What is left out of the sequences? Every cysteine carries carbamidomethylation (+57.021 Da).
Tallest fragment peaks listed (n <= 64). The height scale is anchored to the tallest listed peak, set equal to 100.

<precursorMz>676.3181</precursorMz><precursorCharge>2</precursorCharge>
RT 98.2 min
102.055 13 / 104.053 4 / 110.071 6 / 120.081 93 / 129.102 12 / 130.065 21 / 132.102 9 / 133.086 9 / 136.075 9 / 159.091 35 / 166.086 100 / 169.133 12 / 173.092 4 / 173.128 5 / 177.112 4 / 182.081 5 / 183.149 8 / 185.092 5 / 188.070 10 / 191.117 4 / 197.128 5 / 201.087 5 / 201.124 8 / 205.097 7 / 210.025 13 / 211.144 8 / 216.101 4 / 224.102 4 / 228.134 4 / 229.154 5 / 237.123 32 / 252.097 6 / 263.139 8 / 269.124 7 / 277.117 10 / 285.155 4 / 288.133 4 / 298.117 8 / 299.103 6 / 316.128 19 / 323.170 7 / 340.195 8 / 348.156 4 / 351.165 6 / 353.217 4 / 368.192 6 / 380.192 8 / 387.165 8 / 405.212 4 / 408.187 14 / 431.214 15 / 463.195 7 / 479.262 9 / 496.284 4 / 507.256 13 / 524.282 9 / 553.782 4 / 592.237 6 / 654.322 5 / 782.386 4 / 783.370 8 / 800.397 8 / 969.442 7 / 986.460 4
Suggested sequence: NGPVGVFEWEAF
Match probability: 0.99
Mods: none; Precursor error: -2.1 ppm; Bond coverage: 6 of 11; Source protein: Phosphoglycerate kinase 1 (PGK1, P00558); Location: 337-348; Species: Homo sapiens
Peak annotations: imm E (102.055) | imm F (120.081) | imm W (159.091) | y(1) (166.086) | PV-CO internal (169.133) | EA-CO internal (173.092) | PV internal (197.128) | EA internal (201.087) | y(2) (237.123) | b(3)-NH3 (252.097) | b(3) (269.124) | FE internal (277.117) | EW-CO internal (288.133) | EW-H2O internal (298.117) | EW internal (316.128) | a(4) (340.195) | y(3)-H2O (348.156) | b(4)-NH3 (351.165) | PVGV internal (353.217) | b(4) (368.192) | WEA internal (387.165) | b(5)-NH3 (408.187) | FEW internal (463.195) | a(6) (496.284) | b(6)-NH3 (507.256) | b(6) (524.282) | FEWE internal (592.237) | b(7)-NH3 (654.322) | b(8)-H2O (782.386) | b(8)-NH3 (783.370) | b(8) (800.397) | b(9)-NH3 (969.442)

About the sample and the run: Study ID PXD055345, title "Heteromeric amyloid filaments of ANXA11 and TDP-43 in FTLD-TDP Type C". Sample from Homo sapiens. Sarkosyl-insoluble filaments were extracted from cortex of individuals with FTLD-TDP Type C and analysed by chymotryptic peptide mass spectrometry. The aim was to identify the proteins that make up the filaments, including ANXA11 together with TDP-43. Runs are STAGE-tip peptide fractions from two individuals. The sample: material: prefrontal cortex, sarkosyl-insoluble filament extract; clinical group: FTLD-TDP type C; extract: sarkosyl-insoluble, chymotrypsin digest; fraction: 1. The protease used was chymotrypsin. MS/MS on Q Exactive Plus, fragmentation by HCD.